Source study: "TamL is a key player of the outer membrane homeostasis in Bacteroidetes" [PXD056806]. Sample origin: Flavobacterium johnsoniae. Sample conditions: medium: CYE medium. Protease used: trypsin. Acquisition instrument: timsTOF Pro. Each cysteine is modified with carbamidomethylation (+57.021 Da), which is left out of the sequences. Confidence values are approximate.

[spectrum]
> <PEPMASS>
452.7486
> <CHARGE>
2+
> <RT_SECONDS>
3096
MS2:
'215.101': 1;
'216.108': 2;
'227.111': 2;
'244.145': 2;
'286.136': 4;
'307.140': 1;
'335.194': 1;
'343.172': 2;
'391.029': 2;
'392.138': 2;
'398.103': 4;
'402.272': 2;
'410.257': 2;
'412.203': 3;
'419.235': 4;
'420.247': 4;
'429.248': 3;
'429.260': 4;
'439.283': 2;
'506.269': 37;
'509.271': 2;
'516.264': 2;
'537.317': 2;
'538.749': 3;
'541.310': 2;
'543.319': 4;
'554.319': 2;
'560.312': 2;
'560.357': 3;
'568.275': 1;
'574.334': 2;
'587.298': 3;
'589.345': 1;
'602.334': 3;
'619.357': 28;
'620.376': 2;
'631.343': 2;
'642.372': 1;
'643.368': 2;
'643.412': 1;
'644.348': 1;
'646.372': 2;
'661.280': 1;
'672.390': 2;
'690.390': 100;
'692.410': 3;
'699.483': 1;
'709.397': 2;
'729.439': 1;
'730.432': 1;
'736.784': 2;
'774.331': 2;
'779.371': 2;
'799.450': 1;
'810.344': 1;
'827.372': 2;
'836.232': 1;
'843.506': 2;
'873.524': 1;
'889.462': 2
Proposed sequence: DVAISRPF
Reliability: high
Not ruled out: none
Modified residues: none | Explained intensity: 63% | Backbone bonds with an ion: 4 of 7 | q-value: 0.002 | From protein: DUF3078 domain-containing protein (SAMN05444388_101411, A0A1M5GH43) | Position in protein: 148-155 | Protein's organism: Flavobacterium johnsoniae | Observed mass: 903.483 Da | Termini: one end was not made by the enzyme | Stretches of unproven order: D1-V2, R6-F8
Peak assignments: 215.101 is b2, 286.136 is b3, 419.235 is y3, 506.269 is y4, 602.334 is y5-NH3, 619.357 is y5, 672.390 is y6-H2O, 690.390 is y6